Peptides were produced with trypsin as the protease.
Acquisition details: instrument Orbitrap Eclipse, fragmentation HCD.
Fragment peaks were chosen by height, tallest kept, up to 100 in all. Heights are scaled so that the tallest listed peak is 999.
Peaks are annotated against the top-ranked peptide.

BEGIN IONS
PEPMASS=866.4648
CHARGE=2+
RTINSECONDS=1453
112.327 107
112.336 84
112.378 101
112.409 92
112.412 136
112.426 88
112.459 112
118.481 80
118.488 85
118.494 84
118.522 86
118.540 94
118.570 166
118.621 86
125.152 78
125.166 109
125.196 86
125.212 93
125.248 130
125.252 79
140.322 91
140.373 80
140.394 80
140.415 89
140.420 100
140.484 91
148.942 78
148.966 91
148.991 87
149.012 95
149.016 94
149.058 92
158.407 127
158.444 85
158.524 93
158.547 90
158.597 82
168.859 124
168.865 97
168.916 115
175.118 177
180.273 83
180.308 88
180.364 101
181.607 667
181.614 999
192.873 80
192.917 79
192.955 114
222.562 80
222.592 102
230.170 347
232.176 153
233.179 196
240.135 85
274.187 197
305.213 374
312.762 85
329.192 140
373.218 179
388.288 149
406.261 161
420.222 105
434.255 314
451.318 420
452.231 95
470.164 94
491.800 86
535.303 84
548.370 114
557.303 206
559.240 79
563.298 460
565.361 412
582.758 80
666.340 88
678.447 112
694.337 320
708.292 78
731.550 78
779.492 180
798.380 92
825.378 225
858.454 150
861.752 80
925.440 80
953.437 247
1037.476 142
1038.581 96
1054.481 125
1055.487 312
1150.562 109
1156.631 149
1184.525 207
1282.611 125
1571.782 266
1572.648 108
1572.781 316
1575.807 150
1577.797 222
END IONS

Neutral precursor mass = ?
The calculation (m/z − 1.00728) × 2 returns 1730.915 Da.

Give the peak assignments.
cleaved tag = 305.21, a(1) = 406.26, b(1) = 434.26, y(1) = 451.32, a(2) = 535.30, b(2) = 563.30, y(2) = 565.36, a(3) = 666.34, y(3) = 678.45, b(3) = 694.34, y(4) = 779.49, b(4) = 825.38, a(5) = 925.44, b(5) = 953.44, y(6) = 1038.58, b(6) = 1054.48

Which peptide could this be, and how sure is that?
[TMTpro]-EEMMQTLNK[TMTpro] (prob. 99%)

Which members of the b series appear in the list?
b1, b2, b3, b4, b5 and b6.